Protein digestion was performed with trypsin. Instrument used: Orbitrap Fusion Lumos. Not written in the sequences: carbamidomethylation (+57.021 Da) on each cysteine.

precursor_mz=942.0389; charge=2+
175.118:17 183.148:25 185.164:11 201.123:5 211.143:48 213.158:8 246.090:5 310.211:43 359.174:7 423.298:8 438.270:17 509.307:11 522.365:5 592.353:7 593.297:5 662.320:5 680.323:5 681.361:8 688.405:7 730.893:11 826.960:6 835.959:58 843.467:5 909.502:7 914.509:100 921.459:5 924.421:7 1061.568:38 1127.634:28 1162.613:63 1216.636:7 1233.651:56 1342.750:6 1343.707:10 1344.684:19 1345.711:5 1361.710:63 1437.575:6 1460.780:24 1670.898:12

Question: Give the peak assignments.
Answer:
y1	175.118
internal PL-28	183.148
a2	185.164
internal VT	201.123
internal PL	211.143
b2	213.158
b3	310.211
b4	423.298
internal PLVQ	438.270
internal PLVQA	509.307
b5	522.365
y12^2	681.361
y6	688.405
y13^2	730.893
y15-18^2	826.960
y15^2	835.959
y8	914.509
y9	1061.568
y10	1162.613
y11-17	1216.636
y11	1233.651
y12-18	1343.707
y12-17	1344.684
y12	1361.710
y13	1460.780
y15	1670.898

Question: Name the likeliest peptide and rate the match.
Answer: LVPLVQATFPENAVTKR
Probability: 0.99